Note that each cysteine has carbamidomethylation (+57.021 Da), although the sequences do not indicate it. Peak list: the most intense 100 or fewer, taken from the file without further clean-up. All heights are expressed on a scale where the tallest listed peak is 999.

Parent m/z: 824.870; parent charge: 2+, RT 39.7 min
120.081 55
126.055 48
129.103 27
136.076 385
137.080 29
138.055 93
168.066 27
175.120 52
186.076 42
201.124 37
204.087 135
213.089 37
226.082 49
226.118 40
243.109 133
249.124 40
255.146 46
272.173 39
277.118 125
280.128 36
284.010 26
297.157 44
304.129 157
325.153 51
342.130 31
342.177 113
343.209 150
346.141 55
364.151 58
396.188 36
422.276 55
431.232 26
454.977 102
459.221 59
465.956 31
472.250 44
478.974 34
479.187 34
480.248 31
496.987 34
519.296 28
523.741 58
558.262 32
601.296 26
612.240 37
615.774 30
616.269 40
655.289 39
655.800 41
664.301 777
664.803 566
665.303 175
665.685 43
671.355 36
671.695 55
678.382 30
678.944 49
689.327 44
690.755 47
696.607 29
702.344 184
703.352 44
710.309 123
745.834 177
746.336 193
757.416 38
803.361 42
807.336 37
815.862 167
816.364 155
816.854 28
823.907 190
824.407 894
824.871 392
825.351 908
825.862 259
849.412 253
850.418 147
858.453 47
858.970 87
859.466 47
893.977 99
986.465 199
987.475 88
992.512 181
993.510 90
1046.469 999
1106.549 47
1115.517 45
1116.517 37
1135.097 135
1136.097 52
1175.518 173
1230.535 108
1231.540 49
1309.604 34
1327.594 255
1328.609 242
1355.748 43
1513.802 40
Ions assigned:
175.12 → y1
272.17 → y2
343.21 → y3
472.25 → y4
601.30 → y5
702.34 → y6
849.41 → y7
986.47 → y8
1115.52 → y9
558.26 → y9++
1230.54 → y10
615.77 → y10++
1327.59 → y11
664.30 → y11++
745.83 → y12++
255.15 → y2-NH3
655.29 → y11-H2O++
304.13 → b3-H2O
815.86 → parent-H2O++
824.87 → parent++
213.09 → internal-PD
249.12 → internal-FT
342.13 → internal-PDE
479.19 → internal-PDEH
120.08 → immonium F
136.08 → immonium Y
137.08 → immonium Y isotope
664.80 → y11++ isotope
665.30 → y11++ 2nd isotope
703.35 → y6 isotope
746.34 → y12++ isotope
816.36 → parent-H2O++ isotope
850.42 → y7 isotope
987.48 → y8 isotope
1116.52 → y9 isotope
1231.54 → y10 isotope
Possible peptides:
1) GTYPDEHFTEEAPR (confidence 99%)
Modifications: none | Formula: C72H101N19O26 | Share of listed intensity explained: 43% | Bonds covered: 12 of 13 | Observed mass: 1647.725 Da | Order not fixed by the main ion series: G1-T2

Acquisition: The biological material was derived from Homo sapiens. The technique used to fragment the peptides was HCD.